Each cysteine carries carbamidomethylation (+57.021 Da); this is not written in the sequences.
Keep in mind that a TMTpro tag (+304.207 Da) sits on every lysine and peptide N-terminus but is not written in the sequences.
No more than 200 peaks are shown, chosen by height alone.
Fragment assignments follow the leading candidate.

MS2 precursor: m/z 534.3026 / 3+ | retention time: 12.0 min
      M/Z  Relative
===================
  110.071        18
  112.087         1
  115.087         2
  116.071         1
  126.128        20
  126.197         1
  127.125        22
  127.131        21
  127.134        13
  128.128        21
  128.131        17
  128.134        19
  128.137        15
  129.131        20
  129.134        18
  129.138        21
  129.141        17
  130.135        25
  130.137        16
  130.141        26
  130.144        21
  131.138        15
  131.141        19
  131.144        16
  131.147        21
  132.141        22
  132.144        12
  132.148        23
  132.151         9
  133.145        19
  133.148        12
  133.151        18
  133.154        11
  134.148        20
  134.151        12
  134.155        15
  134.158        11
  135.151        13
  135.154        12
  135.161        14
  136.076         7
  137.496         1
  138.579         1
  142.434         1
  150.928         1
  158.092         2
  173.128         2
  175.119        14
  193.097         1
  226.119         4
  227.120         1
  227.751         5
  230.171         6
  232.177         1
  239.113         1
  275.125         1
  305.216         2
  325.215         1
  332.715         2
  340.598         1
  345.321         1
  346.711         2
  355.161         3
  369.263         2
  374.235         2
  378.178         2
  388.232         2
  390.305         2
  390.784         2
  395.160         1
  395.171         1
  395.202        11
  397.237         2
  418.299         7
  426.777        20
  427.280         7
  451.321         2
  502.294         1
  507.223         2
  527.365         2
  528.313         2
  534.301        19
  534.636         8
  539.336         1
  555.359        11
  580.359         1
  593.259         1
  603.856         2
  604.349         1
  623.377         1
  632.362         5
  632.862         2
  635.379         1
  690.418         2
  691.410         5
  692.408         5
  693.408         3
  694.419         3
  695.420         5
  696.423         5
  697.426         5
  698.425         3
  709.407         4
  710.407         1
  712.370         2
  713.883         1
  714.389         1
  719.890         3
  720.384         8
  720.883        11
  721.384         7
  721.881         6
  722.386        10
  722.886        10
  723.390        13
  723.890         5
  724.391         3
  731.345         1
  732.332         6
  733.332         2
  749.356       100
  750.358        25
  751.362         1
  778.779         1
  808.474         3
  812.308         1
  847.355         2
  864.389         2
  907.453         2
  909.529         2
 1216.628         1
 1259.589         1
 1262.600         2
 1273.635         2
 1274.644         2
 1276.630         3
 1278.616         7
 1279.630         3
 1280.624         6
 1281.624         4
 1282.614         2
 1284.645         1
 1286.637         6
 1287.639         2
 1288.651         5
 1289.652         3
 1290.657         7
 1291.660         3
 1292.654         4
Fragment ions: {"175.119": "y1", "395.202": "y3", "749.356": "y6", "864.389": "y7", "369.263": "b1++", "426.777": "b2++", "539.336": "b4++", "603.856": "b5++", "632.362": "b6++", "713.883": "b7++", "158.092": "y1-NH3", "378.178": "y3-NH3", "507.223": "y4-NH3", "731.345": "y6-H2O", "732.332": "y6-NH3", "847.355": "y7-NH3", "534.301": "prec+++", "226.119": "int. PQ", "355.161": "int. PQE", "112.087": "Imm-R-NH3", "136.076": "Imm-Y", "305.216": "whole tag", "126.128": "reporter ion", "127.125": "reporter ion", "127.131": "reporter ion", "127.134": "reporter ion", "128.128": "reporter ion", "128.131": "reporter ion", "128.134": "reporter ion", "128.137": "reporter ion", "129.131": "reporter ion", "129.134": "reporter ion", "129.138": "reporter ion", "129.141": "reporter ion", "130.135": "reporter ion", "130.137": "reporter ion", "130.141": "reporter ion", "130.144": "reporter ion", "131.138": "reporter ion", "131.141": "reporter ion", "131.144": "reporter ion", "131.147": "reporter ion", "132.141": "reporter ion", "132.144": "reporter ion", "132.148": "reporter ion", "132.151": "reporter ion", "133.145": "reporter ion", "133.148": "reporter ion", "133.151": "reporter ion", "133.154": "reporter ion", "134.148": "reporter ion", "134.151": "reporter ion", "134.155": "reporter ion", "134.158": "reporter ion", "135.151": "reporter ion", "135.154": "reporter ion", "135.161": "reporter ion", "227.120": "int. PQ isotope", "427.280": "b2++ isotope", "534.636": "prec+++ isotope", "632.862": "b6++ isotope", "714.389": "b7++ isotope", "733.332": "y6-NH3 isotope", "750.358": "y6 isotope", "751.362": "y6 2nd isotope"}
Assignment: KDPQEGYR
Probability: 0.99
Modified residues: only the fixed ones; Precursor mass error: -0.4 ppm; Intensity explained: 75%; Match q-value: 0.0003; Protein match: ATP-dependent RNA helicase DHX8 (DHX8, Q14562); Protein positions: 1118-1125; Precursor neutral mass: 1599.886 Da

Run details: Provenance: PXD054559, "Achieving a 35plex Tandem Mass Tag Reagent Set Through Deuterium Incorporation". Sample: Homo sapiens. Experimental condition: material: cells. Digestion of the proteins employed trypsin. Fragmentation type: HCD.